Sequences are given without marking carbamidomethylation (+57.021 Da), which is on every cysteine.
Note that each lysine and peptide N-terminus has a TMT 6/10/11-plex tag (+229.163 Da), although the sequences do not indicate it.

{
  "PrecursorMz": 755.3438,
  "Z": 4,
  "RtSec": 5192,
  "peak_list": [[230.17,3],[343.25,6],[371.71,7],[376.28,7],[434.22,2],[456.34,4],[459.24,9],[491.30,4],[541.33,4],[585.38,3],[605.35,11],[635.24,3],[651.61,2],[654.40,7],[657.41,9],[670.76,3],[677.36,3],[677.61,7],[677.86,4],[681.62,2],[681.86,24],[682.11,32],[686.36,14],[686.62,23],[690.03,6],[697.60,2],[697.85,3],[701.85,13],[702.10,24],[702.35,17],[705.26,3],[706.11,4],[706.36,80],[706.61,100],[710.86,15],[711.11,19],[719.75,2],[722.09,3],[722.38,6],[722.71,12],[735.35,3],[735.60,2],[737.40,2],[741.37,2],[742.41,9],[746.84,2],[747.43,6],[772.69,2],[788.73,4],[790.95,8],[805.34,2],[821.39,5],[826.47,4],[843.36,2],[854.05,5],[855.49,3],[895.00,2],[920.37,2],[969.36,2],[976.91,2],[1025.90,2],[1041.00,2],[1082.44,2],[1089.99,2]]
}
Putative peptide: NDS[+79.9663]RNS[+79.9663]S[+79.9663]HASPSVELLLHNDK [95%]
Elemental formula: C111[13C]8H197N34[15N]2O49P3 | Calculated monoisotopic mass: 3017.3452 Da | Error: +0.3 ppm | Cleavages seen: 12 of 20 | Source protein: Inner membrane complex protein 1e, putative (PF3D7_0304100, O97229) | Position in protein: 381-401 | Neutral mass: 3017.346 Da | Residues whose order the peaks leave open: N1-D2, S3-S7, P11-E14
Labelled peaks: 605.35 (y3), 742.41 (y4), 459.24 (b2), 790.95 (y12^2+), 376.28 (y1), 371.71 (y4^2+), 747.43 (y11^2+), 854.05 (y19^3+), 826.47 (y13^2+), 491.30 (y2), 541.33 (y7^2+), 855.49 (y5), 635.24 (b8-H3PO4^2+), 230.17 (intact tag), 670.76 (b9-H3PO4^2+), 976.91 (b15-H3PO4^2+), 969.36 (b14^2+), 719.75 (b9^2+), 1089.99 (b17-H3PO4^2+), 1025.90 (b15^2+), 920.37 (b14-H3PO4^2+), 895.00 (y14^2+), 805.34 (b18^3+), 843.36 (b19^3+), 1082.44 (b16^2+)

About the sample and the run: The origin of the sample is Plasmodium falciparum 3D7. Sample details: strain: 3D7 DiCre PP7-HA:loxP; material: schizonts (saponin-lysed parasite pellet); medium: RPMI 1640 with Albumax II in human erythrocytes; extract: SMOAC phosphopeptide enrichment, basic reversed-phase fractionation; tmt channels: vehicle (DMSO) vs rapamycin-induced PP7 disruption, 5 each; fraction: fraction 4. Digested with trypsin. Instrument and fragmentation method: Orbitrap Eclipse, CID.